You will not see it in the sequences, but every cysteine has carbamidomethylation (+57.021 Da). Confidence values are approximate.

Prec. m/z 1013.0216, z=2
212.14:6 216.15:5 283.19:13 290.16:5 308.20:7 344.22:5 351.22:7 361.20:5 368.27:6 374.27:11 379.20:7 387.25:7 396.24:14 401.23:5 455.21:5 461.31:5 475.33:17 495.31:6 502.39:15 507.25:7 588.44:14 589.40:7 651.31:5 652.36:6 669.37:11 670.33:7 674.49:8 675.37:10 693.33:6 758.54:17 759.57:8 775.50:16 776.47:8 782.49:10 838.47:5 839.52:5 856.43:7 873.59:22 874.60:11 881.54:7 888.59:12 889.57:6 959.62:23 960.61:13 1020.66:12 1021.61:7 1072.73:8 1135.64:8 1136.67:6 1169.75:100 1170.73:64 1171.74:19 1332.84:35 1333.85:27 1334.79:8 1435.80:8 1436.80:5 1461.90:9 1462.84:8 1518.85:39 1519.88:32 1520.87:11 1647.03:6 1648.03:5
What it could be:
1) YGSAQGEYPIALTGDTLIR (prob. 99%)
Modified residues: none
Molecular formula: C90H141N23O30
Calculated mass: 2024.0215 Da
Matched intensity: 65%
Cleavages seen: 13 of 18
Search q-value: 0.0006
Precursor neutral mass: 2024.029 Da
Order taken from the database: Y1-S3, G14-D15, L17-R19
Peak labels:
401.23 → y3
502.39 → y4
674.49 → y6
775.50 → y7
888.59 → y8
959.62 → y9
1072.73 → y10
1169.75 → y11
1332.84 → y12
1461.90 → y13
1518.85 → y14
1647.03 → y15
308.20 → b3
379.20 → b4
507.25 → b5
693.33 → b7
856.43 → b8
758.54 → y7-NH3
290.16 → b3-H2O
361.20 → b4-H2O
675.37 → b7-H2O
838.47 → b8-H2O
351.22 → a4
759.57 → y7-NH3 iso1
776.47 → y7 iso1
889.57 → y8 iso1
960.61 → y9 iso1
1170.73 → y11 iso1
1333.85 → y12 iso1
1462.84 → y13 iso1
1519.88 → y14 iso1
1648.03 → y15 iso1

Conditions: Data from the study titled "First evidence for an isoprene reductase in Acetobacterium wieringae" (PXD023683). The sample was digested using trypsin. Peptides were fragmented with HCD and the spectra were recorded on Orbitrap Fusion Lumos. Fragments were measured at unit resolution, so match them within 0.5 m/z.